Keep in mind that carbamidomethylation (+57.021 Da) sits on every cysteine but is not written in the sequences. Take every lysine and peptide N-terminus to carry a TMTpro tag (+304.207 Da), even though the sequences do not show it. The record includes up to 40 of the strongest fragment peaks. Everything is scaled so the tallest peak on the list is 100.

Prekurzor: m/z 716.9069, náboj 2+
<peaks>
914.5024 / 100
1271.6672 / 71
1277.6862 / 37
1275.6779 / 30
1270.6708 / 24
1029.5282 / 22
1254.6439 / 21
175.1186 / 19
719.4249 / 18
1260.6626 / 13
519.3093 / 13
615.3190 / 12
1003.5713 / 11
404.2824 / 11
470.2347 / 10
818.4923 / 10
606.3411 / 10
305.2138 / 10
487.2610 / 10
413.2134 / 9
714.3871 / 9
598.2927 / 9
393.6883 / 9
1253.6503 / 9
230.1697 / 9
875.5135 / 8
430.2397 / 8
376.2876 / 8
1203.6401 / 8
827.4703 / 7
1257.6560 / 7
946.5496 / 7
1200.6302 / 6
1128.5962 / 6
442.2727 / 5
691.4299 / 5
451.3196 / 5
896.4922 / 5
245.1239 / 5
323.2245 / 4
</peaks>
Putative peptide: VDSLVGAGPASR (0.99)
Elemental formula: C55[13C]7H106N16[15N]2O20 | Calculated mass: 1431.8006 Da | Mass error: -1.0 ppm | Bonds covered: 9 of 11 | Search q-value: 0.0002 | Source protein: Endosialin (CD248, Q9HCU0) | Organism: Homo sapiens | Neutral mass: 1431.799 Da | Order taken from the database: P9-S11
Ion assignments: 175.1186 y1, 245.1239 y2-NH3, 305.2138 intact tag, 376.2876 a1, 404.2824 b1, 413.2134 y4-NH3, 430.2397 y4, 470.2347 y5-NH3, 487.2610 y5, 519.3093 b2, 598.2927 y7-NH3, 606.3411 b3, 615.3190 y7, 691.4299 a4, 714.3871 y8, 719.4249 b4, 818.4923 b5, 827.4703 y9, 875.5135 b6, 896.4922 y10-H2O, 914.5024 y10, 946.5496 b7, 1003.5713 b8, 1029.5282 y11

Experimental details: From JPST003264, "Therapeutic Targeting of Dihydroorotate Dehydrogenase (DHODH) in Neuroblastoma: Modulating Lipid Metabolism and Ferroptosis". Biological source: Homo sapiens. Conditions of this sample: strain: SK-N-BE(2)C; material: cells; medium: DMEM with 10% fetal bovine serum; mixed conditions: Regorafenib vs DMSO vehicle, DHODH shRNA knockdown vs LacZ control; fraction: fraction 7. Digestion of the proteins employed trypsin. The instrument in this experiment was Orbitrap Fusion Lumos; ions were fragmented by HCD.